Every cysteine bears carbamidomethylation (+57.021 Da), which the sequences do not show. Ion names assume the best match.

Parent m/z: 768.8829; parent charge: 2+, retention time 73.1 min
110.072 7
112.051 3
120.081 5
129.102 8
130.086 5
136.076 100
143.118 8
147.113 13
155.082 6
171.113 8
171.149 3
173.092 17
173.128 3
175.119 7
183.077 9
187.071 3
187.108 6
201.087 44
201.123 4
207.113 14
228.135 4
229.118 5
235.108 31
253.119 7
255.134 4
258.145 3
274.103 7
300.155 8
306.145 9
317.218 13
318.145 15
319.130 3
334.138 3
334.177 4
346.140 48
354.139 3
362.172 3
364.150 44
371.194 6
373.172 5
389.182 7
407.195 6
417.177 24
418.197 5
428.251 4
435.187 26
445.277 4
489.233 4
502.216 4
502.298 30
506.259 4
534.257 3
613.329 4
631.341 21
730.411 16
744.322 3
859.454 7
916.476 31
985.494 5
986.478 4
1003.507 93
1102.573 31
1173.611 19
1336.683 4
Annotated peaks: 147.113 (y1 +K) | 317.218 (y3 +GL) | 445.277 (y4 +Q) | 502.298 (y5 +G) | 631.341 (y6 +E) | 730.411 (y7 +V) | 859.454 (y8 +E) | 916.476 (y9 +G) | 1003.507 (y10 +S) | 1102.573 (y11 +V) | 1173.611 (y12 +A) | 1336.683 (y13 +Y) | 201.087 (b2 +EA) | 364.150 (b3 +Y) | 435.187 (b4 +A) | 534.257 (b5 +V) | 129.102 (y1-H2O) | 130.086 (y1-NH3) | 428.251 (y4-NH3) | 613.329 (y6-H2O) | 985.494 (y10-H2O) | 986.478 (y10-NH3) | 183.077 (b2-H2O) | 346.140 (b3-H2O) | 417.177 (b4-H2O) | 173.092 (a2) | 407.195 (a4) | 506.259 (a5) | 143.118 (int. AV-CO) | 171.113 (int. AV) | 187.071 (int. GE) | 187.108 (int. VS) | 201.123 (int. EV-CO) | 207.113 (int. AY-CO) | 229.118 (int. EV) | 235.108 (int. AY) | 258.145 (int. AVS) | 274.103 (int. SGE) | 306.145 (int. AYA) | 334.177 (int. YAV) | 373.172 (int. VSGE) | 136.076 (Imm-Y)
Assignment: EAYAVSGEVEGQGLK
Confidence: 0.99
Modifications: none; Chemical formula: C66H105N17O25; Calculated monoisotopic mass: 1535.7468 Da; Intensity explained: 87%; Bond coverage: 12 of 14; From protein: Protein lin-28 (lin-28, P92186); Location: 113-127; Organism: Caenorhabditis elegans; Precursor neutral mass: 1535.751 Da

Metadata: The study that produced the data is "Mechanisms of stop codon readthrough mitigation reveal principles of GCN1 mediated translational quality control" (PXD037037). Species in the dataset: Caenorhabditis elegans and Homo sapiens. The protein sample was treated with trypsin for digestion. The mass spectrometer used was Q Exactive HF, with HCD as the fragmentation method.